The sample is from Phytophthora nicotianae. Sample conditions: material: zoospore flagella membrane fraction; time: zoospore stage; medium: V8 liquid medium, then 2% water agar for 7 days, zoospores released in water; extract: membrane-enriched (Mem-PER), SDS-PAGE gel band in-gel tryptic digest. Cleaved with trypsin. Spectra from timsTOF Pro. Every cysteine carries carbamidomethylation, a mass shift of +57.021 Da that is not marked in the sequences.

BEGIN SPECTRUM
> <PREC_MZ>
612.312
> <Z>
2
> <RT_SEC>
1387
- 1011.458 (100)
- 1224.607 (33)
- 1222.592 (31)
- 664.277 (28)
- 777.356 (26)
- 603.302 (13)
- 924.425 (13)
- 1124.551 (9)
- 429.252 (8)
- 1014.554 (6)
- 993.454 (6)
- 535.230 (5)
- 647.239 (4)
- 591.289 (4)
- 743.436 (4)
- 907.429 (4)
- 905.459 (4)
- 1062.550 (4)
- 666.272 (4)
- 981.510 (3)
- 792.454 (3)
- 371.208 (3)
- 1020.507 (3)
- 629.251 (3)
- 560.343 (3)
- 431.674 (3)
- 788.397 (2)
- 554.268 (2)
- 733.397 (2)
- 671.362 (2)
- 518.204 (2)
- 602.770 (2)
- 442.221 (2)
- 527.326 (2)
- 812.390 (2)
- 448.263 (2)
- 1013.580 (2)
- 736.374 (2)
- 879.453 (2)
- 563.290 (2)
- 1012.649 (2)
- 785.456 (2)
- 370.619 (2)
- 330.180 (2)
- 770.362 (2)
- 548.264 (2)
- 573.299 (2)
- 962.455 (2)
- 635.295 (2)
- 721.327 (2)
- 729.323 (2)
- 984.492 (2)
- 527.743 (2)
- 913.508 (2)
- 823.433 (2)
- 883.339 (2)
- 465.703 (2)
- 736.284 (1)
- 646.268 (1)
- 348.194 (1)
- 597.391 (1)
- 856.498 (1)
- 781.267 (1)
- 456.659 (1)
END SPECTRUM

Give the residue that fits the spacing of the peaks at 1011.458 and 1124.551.
Observed difference: 113.093. Matching residue: leucine or isoleucine (L/I). Residue mass: 113.084.

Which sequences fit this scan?
VLSFIENCNK
Assignment confidence: 99%

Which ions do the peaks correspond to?
535.230 (y4), 664.277 (y5), 777.356 (y6), 924.425 (y7), 1011.458 (y8), 1124.551 (y9), 560.343 (b5), 518.204 (y4-NH3), 646.268 (y5-H2O), 993.454 (y8-H2O), 429.252 (b4-H2O), 603.302 (parent-H2O²⁺), 330.180 (internal-LSF-H2O), 348.194 (internal-LSF)

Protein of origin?
Dynein-1, subspecies f (L916_00945, W2JUZ5), residues 862 to 871 (not unique: other genes encoding it, 4).

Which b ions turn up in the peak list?
b5.

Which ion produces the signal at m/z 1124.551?
The ion y9 gives the peak at m/z 1124.551; it corresponds to the last 9 residues (LSFIENCNK), charge 1+.